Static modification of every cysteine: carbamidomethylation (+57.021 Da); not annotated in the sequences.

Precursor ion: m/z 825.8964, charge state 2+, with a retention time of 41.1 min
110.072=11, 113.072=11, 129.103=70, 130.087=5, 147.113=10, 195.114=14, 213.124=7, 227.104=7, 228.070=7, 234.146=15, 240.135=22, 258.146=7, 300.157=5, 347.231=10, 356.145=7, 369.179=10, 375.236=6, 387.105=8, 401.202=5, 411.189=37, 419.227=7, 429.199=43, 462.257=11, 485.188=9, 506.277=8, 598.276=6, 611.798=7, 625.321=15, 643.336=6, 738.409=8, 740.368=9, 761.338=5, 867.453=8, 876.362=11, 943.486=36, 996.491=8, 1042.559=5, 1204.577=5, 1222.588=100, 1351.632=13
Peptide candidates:
1. (+42.01)-EKEPEEELYDLSK | 99%
Modifications: acetylation on the N-terminus
Monoisotopic mass: 1649.7672 Da
Precursor mass error: +6.7 ppm
Backbone bonds with an ion: 11 of 12
From protein: Fermitin family homolog 3 (FERMT3, Q86UX7)
Protein positions: 154-166
Measured neutral mass: 1649.778 Da
Stretches of unproven order: P4-E5
Ions assigned: 147.113 = y1; 234.146 = y2; 347.231 = y3; 462.257 = y4; 625.321 = y5; 738.409 = y6; 867.453 = y7; 996.491 = y8; 1222.588 = y10; 611.798 = y10²⁺; 1351.632 = y11; 740.368 = y12²⁺; 300.157 = b2; 429.199 = b3; 129.103 = y1-H2O; 130.087 = y1-NH3; 1204.577 = y10-H2O; 411.189 = b3-H2O; 401.202 = a3; 227.104 = internal EP; 240.135 = internal KE-H2O; 258.146 = internal KE; 356.145 = internal EPE; 485.188 = internal EPEE; 598.276 = internal PEEEL; 761.338 = internal PEEELY

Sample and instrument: Species of origin: Homo sapiens. Proteins were proteolysed with trypsin. Fragmentation used: HCD.